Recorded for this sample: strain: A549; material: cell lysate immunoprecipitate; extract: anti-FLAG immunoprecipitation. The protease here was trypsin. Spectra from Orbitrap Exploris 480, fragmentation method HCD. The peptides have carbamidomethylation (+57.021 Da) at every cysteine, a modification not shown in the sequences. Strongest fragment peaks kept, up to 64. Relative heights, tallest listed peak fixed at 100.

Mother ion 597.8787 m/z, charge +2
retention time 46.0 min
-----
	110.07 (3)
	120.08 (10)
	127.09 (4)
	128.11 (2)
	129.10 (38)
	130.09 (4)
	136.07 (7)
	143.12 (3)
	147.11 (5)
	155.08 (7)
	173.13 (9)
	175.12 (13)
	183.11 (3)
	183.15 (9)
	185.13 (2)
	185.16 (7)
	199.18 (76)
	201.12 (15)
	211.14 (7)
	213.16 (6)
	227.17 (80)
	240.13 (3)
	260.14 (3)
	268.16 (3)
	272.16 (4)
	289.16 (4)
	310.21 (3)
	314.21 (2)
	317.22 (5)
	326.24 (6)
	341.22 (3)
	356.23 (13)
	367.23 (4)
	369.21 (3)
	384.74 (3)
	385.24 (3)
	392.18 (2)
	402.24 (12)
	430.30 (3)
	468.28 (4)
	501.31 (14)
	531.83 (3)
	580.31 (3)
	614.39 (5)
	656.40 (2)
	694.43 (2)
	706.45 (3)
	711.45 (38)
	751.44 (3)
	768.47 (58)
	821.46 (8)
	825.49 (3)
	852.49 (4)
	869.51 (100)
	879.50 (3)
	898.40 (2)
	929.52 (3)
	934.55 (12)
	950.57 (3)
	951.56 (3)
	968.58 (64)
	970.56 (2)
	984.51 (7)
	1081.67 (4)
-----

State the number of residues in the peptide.
Its length is 11 residues.

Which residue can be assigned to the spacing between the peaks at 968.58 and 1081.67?
The peaks are 113.09 apart, matching leucine or isoleucine (L/I) with residue mass 113.08.

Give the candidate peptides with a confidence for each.
1. LLVTGPLVLNR (confidence 0.99)

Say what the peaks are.
175.12 (y1), 289.16 (y2), 402.24 (y3), 501.31 (y4), 614.39 (y5), 711.45 (y6), 356.23 (y6²⁺), 768.47 (y7), 384.74 (y7²⁺), 869.51 (y8), 968.58 (y9), 1081.67 (y10), 227.17 (b2), 326.24 (b3), 751.44 (y7-NH3), 852.49 (y8-NH3), 950.57 (y9-H2O), 951.56 (y9-NH3), 199.18 (a2), 127.09 (internal GP-CO), 155.08 (internal GP), 173.13 (internal VT-CO), 183.11 (internal VT-H2O), 183.15 (internal PL-CO), 185.16 (internal LV-CO), 201.12 (internal VT), 211.14 (internal PL), 213.16 (internal LV), 268.16 (internal GPL), 310.21 (internal PLV), 314.21 (internal LVT), 367.23 (internal GPLV), 369.21 (internal TGPL)

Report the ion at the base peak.
The signal at m/z 869.51 is annotated y8: the last 8 residues (TGPLVLNR), charge 1+.